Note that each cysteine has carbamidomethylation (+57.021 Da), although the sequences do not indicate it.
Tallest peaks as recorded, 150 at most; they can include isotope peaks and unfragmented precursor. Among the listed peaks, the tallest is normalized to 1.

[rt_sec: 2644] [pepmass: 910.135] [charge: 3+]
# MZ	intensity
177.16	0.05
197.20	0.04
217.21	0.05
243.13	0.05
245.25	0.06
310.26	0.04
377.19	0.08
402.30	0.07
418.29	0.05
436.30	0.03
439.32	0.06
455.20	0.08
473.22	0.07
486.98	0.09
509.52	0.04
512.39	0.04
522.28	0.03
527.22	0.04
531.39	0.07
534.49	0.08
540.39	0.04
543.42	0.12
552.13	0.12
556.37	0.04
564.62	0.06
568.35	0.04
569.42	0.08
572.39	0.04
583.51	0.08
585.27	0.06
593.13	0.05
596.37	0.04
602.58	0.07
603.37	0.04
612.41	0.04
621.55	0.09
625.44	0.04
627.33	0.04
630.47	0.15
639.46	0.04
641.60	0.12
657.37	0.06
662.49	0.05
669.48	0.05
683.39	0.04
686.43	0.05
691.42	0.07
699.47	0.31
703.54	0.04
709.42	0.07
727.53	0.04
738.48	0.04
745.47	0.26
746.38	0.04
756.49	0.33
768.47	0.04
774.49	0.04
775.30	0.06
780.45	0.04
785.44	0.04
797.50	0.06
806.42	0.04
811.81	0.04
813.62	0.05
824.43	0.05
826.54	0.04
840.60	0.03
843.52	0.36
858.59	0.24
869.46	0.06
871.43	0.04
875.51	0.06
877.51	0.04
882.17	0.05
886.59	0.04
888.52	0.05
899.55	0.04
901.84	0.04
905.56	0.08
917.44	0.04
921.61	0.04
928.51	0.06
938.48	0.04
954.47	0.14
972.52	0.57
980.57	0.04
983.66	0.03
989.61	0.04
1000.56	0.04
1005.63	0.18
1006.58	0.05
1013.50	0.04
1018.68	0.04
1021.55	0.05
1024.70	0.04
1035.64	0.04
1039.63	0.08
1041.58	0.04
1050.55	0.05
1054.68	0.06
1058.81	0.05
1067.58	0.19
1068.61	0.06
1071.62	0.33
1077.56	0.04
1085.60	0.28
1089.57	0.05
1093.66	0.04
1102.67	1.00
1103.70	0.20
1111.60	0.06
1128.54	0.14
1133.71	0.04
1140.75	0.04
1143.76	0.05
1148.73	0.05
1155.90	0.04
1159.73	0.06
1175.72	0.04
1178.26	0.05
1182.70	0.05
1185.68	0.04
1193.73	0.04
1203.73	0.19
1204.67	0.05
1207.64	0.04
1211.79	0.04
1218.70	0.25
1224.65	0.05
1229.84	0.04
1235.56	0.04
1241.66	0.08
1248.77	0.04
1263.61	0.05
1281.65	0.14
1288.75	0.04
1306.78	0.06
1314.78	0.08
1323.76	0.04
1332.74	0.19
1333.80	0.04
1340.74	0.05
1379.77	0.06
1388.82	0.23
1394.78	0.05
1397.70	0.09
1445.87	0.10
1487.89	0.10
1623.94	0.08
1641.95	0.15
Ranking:
  DNGGGALTEANQLVGLFVESGPTVQVR (0.99)
Modifications: none; Formula: C117H190N34O41; Calculated mass: 2727.3828 Da; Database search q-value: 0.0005; Order not fixed by the main ion series: D1-L7, T8-N11, P22-V24, Q25-R27
Peaks accounted for: 402.30: y3; 455.20: b6-NH3; 486.98: y9++; 585.27: b7; 621.55: b13++; 699.47: y6; 738.48: y7-H2O; 756.49: y7; 843.52: y8; 869.46: b10-NH3; 954.47: y9-H2O; 972.52: y9; 1000.56: b11; 1071.62: y10; 1128.54: b12; 1218.70: y11; 1241.66: b13; 1314.78: y12-NH3; 1340.74: b14; 1388.82: y13; 1397.70: b15; 1487.89: y14

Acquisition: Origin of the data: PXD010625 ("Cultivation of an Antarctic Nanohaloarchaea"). Cell pellet bead-beaten in RIPA buffer; proteins separated on 3-8% Tris-acetate gel, silver-stained, sliced by size range, reduced, alkylated, trypsin-digested in gel; nanoLC-MS/MS on Orbitrap Fusion Lumos. Sample details: run type: fraction series; organism: Candidatus Nanohaloarchaeum antarcticus with Halorubrum lacusprofundi (enrichment co-culture); material: cells (whole cell protein extract); extract: SDS-PAGE gel slice, in-gel trypsin digest; fraction: gel slice 52-95 kDa. Peptides were produced with trypsin as the protease. The measurements were made on Orbitrap Fusion Lumos. Expect fragment mass errors of up to 0.5 m/z.